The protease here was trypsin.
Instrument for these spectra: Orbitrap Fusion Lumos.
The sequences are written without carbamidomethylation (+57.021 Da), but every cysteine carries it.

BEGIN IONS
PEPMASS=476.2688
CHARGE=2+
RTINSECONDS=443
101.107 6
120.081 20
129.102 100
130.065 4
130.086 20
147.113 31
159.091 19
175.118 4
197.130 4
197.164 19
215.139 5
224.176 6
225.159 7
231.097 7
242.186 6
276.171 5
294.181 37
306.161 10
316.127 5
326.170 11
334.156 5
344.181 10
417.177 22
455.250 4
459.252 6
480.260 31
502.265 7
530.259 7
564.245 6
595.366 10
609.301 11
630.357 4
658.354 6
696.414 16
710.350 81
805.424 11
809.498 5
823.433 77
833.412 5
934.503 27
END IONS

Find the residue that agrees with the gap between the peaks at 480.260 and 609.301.
The gap is 129.041, which matches glutamate (E), residue mass 129.043.

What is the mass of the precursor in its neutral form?
950.523 Da, the result of (m/z minus 1.00728) times 2.

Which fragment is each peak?
147.113	y1 +K
294.181	y2 +F
480.260	y3 +W
609.301	y4 +E
710.350	y5 +T
823.433	y6 +L
242.186	b2 +KL
658.354	b5 +TEW
805.424	b6 +F
129.102	y1-H2O
130.086	y1-NH3
276.171	y2-H2O
224.176	b2-H2O
225.159	b2-NH3
455.250	b4-NH3
101.107	a1
630.357	a5
215.139	int(LT)
231.097	int(TE)
306.161	int(WF-CO)
316.127	int(EW)
326.170	int(LTE-H2O)
334.156	int(WF)
344.181	int(LTE)
417.177	int(TEW)
530.259	int(LTEW)
564.245	int(TEWF)
120.081	Imm-F
159.091	Imm-W

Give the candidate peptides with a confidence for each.
KLTEWFK, 0.99

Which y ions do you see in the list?
y1, y2, y3, y4, y5 and y6.

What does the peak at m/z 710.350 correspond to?
m/z 710.350 corresponds to y5, i.e. the last 5 residues (TEWFK), charge 1+.

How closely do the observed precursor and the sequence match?
With a calculated m/z of 476.2686, the error comes to +0.5 ppm.

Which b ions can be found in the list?
b2, b5 and b6.